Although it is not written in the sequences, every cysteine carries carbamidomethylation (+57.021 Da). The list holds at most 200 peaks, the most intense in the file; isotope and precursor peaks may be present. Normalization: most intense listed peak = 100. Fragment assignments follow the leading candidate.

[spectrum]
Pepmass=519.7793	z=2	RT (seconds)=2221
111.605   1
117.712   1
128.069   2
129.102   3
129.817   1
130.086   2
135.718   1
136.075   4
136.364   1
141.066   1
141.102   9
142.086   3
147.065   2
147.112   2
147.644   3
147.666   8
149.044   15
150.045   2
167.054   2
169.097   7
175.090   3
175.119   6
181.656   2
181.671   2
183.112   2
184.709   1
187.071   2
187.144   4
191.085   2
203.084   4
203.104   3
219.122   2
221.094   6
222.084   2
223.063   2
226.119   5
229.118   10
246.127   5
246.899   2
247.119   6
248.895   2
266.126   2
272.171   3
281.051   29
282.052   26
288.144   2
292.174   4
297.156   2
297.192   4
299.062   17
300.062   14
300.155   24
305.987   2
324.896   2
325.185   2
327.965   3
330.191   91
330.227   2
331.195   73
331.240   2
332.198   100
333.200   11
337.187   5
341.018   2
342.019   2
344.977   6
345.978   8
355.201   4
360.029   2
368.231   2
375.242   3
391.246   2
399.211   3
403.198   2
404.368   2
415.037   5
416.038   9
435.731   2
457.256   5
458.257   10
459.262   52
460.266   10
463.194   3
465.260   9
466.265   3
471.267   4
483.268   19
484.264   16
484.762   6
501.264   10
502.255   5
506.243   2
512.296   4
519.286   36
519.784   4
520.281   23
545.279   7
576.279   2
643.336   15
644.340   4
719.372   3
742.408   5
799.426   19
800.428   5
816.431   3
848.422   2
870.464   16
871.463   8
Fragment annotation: 175.119 y1+, 399.211 y3+, 512.296 y4+, 643.336 y5+, 742.408 y6+, 799.426 y7+, 870.464 y8+, 435.731 y8++, 484.264 y9++, 169.097 b2+, 297.156 b4+, 141.102 a2+, 519.784 parent++, 484.762 y9++ iso1, 644.340 y5+ iso1, 800.428 y7+ iso1, 871.463 y8+ iso1
Putative peptide: APAGVMISHR (probable, 90%)
PTMs: none
Backbone bonds with an ion: 8 of 9
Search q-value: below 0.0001
Observed mass: 1037.544 Da

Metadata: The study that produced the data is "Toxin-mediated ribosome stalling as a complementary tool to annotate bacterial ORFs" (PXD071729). Source species: Mycobacterium tuberculosis H37Rv. The protease used was trypsin. Mass spectrometer used: Orbitrap Eclipse.